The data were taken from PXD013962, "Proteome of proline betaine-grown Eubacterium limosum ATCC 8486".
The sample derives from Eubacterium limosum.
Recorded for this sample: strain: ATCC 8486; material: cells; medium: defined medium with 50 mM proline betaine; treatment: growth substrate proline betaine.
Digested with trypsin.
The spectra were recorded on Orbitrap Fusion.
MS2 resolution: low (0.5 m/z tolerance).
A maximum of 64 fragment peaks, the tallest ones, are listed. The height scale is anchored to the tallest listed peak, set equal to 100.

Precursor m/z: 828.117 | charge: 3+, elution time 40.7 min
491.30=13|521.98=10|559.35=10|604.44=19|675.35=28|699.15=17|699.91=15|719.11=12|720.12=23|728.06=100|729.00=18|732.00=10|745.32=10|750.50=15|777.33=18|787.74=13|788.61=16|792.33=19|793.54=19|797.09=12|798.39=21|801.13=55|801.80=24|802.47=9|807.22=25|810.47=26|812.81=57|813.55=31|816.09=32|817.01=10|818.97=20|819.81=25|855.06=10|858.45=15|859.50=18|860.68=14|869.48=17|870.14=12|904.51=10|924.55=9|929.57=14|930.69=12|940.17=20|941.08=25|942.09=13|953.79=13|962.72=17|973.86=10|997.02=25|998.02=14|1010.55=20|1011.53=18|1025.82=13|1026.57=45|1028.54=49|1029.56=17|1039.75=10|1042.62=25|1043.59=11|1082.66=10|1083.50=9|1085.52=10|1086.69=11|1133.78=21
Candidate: TEDNVSVLAVGPLTNIALALQTDK (firm, 99%)
Mods: none; Matched intensity: 37%; Bond coverage: 12 of 23; Precursor neutral mass: 2481.329 Da; Residues the ladder does not order: T1-V5, S6-V7, P12-T14, N15-I16, Q21-K24
Peak labels: [(491.30, "y4"), (559.35, "b5"), (604.44, "y5"), (675.35, "y6"), (728.06, "y14^2"), (745.32, "b7"), (788.61, "y7"), (812.81, "b16^2 or y16^2"), (858.45, "b8"), (859.50, "y8"), (869.48, "y17^2"), (904.51, "b18^2"), (929.57, "b9"), (940.17, "b19^2"), (962.72, "y19^2"), (1010.55, "b10-18"), (1028.54, "b10"), (1029.56, "b10 isotope"), (1085.52, "b11"), (1086.69, "y10")]